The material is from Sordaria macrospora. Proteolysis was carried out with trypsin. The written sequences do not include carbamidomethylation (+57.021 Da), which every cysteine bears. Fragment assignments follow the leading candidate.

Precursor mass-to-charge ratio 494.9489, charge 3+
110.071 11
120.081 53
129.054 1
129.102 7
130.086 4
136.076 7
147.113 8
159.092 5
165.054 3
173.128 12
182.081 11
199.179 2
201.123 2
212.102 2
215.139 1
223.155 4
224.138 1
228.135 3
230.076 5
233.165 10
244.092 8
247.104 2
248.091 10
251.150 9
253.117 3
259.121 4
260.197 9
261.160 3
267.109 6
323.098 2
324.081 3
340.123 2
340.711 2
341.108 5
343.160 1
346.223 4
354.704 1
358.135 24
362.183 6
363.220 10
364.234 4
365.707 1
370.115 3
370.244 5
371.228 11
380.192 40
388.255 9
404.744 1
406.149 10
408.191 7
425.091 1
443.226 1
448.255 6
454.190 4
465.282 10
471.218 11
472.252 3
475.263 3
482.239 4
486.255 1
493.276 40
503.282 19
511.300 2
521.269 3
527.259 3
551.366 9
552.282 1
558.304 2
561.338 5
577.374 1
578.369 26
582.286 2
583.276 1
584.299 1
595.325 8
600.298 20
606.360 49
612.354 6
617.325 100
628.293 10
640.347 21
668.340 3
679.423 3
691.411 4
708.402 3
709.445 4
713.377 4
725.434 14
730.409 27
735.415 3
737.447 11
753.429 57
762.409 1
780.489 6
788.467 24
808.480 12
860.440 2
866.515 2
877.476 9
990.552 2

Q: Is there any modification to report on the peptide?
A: No.

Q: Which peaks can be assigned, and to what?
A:
147.113  y1
260.197  y2
388.255  y3
503.282  y4
617.325  y5
730.409  y6
365.707  y6++
877.476  y7
990.552  y8
380.192  b3
493.276  b4
606.360  b5
753.429  b6
866.515  b7
129.102  y1-H2O
130.086  y1-NH3
370.244  y3-H2O
371.228  y3-NH3
486.255  y4-NH3
600.298  y5-NH3
713.377  y6-NH3
362.183  b3-H2O
475.263  b4-H2O
735.415  b6-H2O
215.139  a2
465.282  a4
578.369  a5
725.434  a6
223.155  internal-HL-CO
228.135  internal-IN
230.076  internal-ND
233.165  internal-LF-CO
244.092  internal-DQ
251.150  internal-HL
261.160  internal-LF
267.109  internal-EH
343.160  internal-IND
358.135  internal-NDQ
364.234  internal-HLL
471.218  internal-INDQ
511.300  internal-HLLF
110.071  H immonium
120.081  F immonium

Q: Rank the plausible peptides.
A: LEHLLFINDQLK [99%]

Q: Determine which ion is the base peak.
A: The ion y5 accounts for m/z 617.325: the last 5 residues (NDQLK), charge 1+.

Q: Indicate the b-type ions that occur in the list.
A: b3, b4, b5, b6 and b7.

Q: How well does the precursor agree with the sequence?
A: The deviation from the calculated m/z of 494.9487 is +0.4 ppm.